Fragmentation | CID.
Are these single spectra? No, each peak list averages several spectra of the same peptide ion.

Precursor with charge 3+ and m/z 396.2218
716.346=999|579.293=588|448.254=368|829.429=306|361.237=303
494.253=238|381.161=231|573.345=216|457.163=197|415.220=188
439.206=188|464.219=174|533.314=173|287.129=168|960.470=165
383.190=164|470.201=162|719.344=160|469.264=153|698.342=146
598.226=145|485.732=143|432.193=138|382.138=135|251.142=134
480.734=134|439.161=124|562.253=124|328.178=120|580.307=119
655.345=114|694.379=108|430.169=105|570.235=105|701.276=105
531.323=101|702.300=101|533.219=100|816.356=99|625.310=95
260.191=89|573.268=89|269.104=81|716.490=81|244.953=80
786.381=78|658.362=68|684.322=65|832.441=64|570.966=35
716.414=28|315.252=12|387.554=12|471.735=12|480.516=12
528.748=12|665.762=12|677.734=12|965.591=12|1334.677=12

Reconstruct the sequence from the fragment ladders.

The neutral mass of the precursor (m/z 396.2218, 3+) is 1185.644 Da.

y series from the C-terminal end, starting value H2O + H+ (19.018):
y2 260.191: +241.173 = possibly K + L/I (order not shown)
y4 448.254: +188.063 = possibly G + M, or S + T (order not shown)
y5 579.293: +131.039 = M
y6 716.346: +137.053 = H
y7 829.429: +113.083 = L/I
y8 960.470: +131.041 = M
Final y -> MH+: 226.18 = possibly L/I + L/I

Together the steps give [gap 226.18]MLHM[gap 188.063][gap 241.173], with each open stretch written as its mass. I and L are not distinguished.

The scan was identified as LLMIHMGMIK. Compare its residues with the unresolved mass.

LL accounts for the 226.18 gap (calc. 226.168).
GM accounts for the 188.063 gap (calc. 188.062).
IK accounts for the 241.173 gap (calc. 241.179).
Peptide mass: 1185.644 Da (calculated).

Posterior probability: 0.99
Labelled peaks: 260.19 is y2, 448.25 is y4, 579.29 is y5, 716.35 is y6, 829.43 is y7, 415.22 is y7(2+), 960.47 is y8, 480.73 is y8(2+), 464.22 is b8(2+), 562.25 is y5-17, 528.75 is y9-17(2+), 439.21 is IHMG internal, 457.16 is HMGM internal